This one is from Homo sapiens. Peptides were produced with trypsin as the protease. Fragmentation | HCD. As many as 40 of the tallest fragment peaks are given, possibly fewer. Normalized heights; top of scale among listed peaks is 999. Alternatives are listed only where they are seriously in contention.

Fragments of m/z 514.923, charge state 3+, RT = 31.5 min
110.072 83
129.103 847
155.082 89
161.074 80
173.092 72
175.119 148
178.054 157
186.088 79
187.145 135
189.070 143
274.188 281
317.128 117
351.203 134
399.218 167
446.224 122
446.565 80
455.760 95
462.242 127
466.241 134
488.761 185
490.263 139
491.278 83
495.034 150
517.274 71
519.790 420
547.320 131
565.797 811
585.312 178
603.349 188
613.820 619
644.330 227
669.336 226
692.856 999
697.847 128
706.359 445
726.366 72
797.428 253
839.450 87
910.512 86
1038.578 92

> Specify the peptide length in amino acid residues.
It has 14 residues.

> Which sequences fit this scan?
MGQGMGAIH[Carbamidomethyl]LSEVR [probable, 90%]

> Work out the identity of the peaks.
175.119 = y1+ | 274.188 = y2+ | 490.263 = y4+ | 603.349 = y5+ | 797.428 = y6+ | 399.218 = y6++ | 910.512 = y7+ | 455.760 = y7++ | 491.278 = y8++ | 1038.578 = y9+ | 519.790 = y9++ | 585.312 = y10++ | 613.820 = y11++ | 706.359 = y13++ | 189.070 = b2+ | 317.128 = b3+ | 669.336 = y12-NH3++ | 697.847 = y13-NH3++ | 161.074 = a2+ | 186.088 = internal GQ | 110.072 = imm(H)

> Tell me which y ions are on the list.
y1, y2, y4, y5, y6, y7, y8, y9, y10, y11 and y13.

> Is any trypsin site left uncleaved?
None present.

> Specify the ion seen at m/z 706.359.
The peak at m/z 706.359 is y13++: the last 13 residues (GQGMGAIHLSEVR), charge 2+.